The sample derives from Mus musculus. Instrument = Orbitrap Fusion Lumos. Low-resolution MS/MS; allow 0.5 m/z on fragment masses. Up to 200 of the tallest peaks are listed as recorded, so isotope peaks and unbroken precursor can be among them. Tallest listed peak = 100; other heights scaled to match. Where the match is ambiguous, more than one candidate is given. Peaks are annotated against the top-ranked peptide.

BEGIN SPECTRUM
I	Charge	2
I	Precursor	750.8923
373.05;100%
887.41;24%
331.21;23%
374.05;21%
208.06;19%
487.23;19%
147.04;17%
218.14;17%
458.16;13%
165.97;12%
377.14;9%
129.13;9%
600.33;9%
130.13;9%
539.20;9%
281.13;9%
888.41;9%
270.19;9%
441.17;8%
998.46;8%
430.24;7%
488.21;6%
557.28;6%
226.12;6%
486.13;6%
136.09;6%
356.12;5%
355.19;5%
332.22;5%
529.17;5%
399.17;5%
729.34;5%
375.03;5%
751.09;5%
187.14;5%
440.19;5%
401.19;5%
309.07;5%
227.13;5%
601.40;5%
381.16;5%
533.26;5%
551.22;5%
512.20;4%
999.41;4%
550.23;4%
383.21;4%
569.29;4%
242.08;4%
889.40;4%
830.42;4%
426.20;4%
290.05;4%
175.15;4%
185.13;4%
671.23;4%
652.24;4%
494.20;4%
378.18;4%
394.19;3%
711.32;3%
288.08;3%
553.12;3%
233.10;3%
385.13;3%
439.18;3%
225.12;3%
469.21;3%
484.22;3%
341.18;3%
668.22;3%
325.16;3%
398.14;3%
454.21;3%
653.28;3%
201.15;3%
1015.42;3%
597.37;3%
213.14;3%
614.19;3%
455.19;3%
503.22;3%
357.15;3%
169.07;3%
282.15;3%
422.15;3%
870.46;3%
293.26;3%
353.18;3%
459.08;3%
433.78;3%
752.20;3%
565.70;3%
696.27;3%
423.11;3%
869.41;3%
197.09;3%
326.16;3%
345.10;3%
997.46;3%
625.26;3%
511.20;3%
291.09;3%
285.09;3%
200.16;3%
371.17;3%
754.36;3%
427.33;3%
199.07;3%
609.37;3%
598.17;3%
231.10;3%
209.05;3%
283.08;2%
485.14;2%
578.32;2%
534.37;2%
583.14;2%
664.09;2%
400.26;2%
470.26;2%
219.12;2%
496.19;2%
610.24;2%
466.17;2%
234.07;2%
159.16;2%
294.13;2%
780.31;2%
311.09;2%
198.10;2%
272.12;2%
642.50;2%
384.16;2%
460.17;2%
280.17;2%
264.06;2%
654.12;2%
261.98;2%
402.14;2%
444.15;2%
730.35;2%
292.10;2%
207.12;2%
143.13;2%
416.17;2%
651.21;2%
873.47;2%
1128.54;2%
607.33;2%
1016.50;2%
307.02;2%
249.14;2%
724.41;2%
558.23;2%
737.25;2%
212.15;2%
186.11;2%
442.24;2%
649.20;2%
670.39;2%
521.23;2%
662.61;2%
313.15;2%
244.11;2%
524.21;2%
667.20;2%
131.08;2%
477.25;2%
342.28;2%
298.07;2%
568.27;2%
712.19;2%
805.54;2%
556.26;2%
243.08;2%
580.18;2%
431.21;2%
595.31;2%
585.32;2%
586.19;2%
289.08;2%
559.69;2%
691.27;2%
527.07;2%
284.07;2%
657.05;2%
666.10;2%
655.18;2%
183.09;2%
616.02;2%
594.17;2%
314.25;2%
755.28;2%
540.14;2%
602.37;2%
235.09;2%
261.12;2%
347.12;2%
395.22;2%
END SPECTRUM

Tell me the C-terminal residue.
Lysine, written K.

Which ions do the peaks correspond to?
129.13 [y1-H2O], 147.04 [y1], 208.06 [b2-H2O], 218.14 [y2], 331.21 [y3], 345.10 [a3], 373.05 [b3], 374.05 [b3 M+1], 430.24 [y4], 431.21 [y4 M+1], 458.16 [a4], 486.13 [b4], 487.23 [y5], 488.21 [y5 M+1], 600.33 [y6], 601.40 [y6 M+1], 614.19 [b5], 671.23 [b6], 729.34 [y7], 730.35 [y7 M+1], 830.42 [y8], 869.41 [y9-H2O], 887.41 [y9], 888.41 [y9 M+1], 998.46 [y10-NH3], 999.41 [y10-NH3 M+1]

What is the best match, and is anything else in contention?
(-nh3)-QNM(ox)LQGTEIGVLAK (prob. 99%)

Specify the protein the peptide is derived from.
GTP:AMP phosphotransferase AK3, mitochondrial (Ak3, Q9WTP7), residues 44 to 57.

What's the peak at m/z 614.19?
The ion b5 accounts for m/z 614.19: the first 5 residues (QNMLQ), charge 1+.

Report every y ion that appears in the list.
y1, y2, y3, y4, y5, y6, y7, y8 and y9.

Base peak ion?
The ion b3 gives the peak at m/z 373.05; it corresponds to the first 3 residues (QNM), charge 1+.